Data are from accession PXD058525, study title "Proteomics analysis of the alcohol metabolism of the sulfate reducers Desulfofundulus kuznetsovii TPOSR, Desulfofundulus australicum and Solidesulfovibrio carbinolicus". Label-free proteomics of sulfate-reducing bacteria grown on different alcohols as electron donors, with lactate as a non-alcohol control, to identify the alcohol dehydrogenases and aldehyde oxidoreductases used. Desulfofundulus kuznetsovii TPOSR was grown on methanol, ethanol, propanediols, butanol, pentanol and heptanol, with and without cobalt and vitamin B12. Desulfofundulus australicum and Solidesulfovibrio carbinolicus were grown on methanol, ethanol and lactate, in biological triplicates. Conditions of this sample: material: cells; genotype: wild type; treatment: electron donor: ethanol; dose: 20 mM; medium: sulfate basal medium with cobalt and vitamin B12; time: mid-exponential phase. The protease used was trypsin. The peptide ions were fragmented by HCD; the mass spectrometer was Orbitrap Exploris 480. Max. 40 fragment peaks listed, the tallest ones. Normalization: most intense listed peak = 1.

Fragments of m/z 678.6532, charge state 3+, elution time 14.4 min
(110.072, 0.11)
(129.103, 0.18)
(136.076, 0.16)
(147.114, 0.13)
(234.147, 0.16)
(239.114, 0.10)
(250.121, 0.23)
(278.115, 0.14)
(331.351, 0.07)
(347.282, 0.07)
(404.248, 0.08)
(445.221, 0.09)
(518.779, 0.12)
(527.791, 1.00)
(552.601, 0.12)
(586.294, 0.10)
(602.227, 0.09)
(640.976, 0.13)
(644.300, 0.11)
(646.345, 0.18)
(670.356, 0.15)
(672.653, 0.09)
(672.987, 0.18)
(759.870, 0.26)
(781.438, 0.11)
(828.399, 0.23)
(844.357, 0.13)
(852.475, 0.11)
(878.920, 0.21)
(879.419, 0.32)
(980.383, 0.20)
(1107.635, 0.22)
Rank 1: NYTHYDADIRDHEGISK
Estimated confidence: confident
PTMs: none
Matched intensity: 71%
Backbone bonds with an ion: 7 of 16
Protein match: NAD-dependent epimerase (C3Y92_03590, A0A4P6HGZ1)
Position in protein: 59-75
Residues whose order the peaks leave open: N1-Y2, Y5-D8, I9-D11, H12-I15
Peak annotations: 110.07 [H immonium] | 129.10 [y1-18] | 136.08 [Y immonium] | 147.11 [y1] | 234.15 [y2] | 239.11 [int(TH)] | 250.12 [a2] | 278.12 [b2] | 527.79 [y9^2] | 552.60 [y14^3] | 670.36 [y6] | 672.65 [parent-18^3] | 672.99 [parent-18^3 13C] | 759.87 [y13^2] | 828.40 [y14^2] | 878.92 [y15^2] | 879.42 [y15^2 13C] | 980.38 [b8]